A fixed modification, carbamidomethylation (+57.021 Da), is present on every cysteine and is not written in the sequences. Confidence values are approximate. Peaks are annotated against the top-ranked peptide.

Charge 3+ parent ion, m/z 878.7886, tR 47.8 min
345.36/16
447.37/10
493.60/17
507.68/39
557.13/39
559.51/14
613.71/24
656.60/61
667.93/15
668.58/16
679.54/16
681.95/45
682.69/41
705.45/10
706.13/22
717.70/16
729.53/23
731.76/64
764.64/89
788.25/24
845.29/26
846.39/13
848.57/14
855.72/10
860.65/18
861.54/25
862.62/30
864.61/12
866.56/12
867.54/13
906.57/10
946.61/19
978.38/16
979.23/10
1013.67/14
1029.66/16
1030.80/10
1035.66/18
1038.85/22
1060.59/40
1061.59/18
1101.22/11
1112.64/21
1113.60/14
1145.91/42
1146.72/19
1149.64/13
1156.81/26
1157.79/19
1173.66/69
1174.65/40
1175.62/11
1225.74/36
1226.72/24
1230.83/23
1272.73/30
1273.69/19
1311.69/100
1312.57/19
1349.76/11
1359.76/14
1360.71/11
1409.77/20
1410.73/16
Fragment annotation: 345.36 [y3], 559.51 [y5], 946.61 [y9], 1060.59 [y10], 1173.66 [y11], 1272.73 [y12], 1409.77 [y13], 705.45 [y13 2+], 1013.67 [b8], 507.68 [b8 2+], 1112.64 [b9], 557.13 [b9 2+], 1225.74 [b10], 613.71 [b10 2+], 681.95 [b11 2+], 731.76 [b12 2+], 788.25 [b13 2+], 845.29 [b14 2+], 1038.85 [b18 2+], 1145.91 [b20 2+], 864.61 [b15-H2O 2+], 1029.66 [b18-H2O 2+], 1230.83 [b22 2+ or y22-H2O 2+], 1061.59 [y10 13C], 1113.60 [b9 13C], 1174.65 [y11 13C], 1226.72 [b10 13C], 1273.69 [y12 13C], 1410.73 [y13 13C]
Sequence: RYEALGWHVIHVINGNTDVDGLR
Estimated probability: 99%
Mods: none | Calculated monoisotopic mass: 2633.3463 Da | Error: -0.9 ppm | Intensity explained: 51% | Taxon: Chlamydomonas reinhardtii | Precursor neutral mass: 2633.344 Da

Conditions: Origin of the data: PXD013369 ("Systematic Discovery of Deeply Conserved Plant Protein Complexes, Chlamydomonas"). Origin (species): Chlamydomonas reinhardtii. Experimental condition: run type: fraction series; material: whole cells; fraction: 50. Digestion protease: trypsin. Precursors were fragmented using CID. Expect fragment mass errors of up to 0.5 m/z.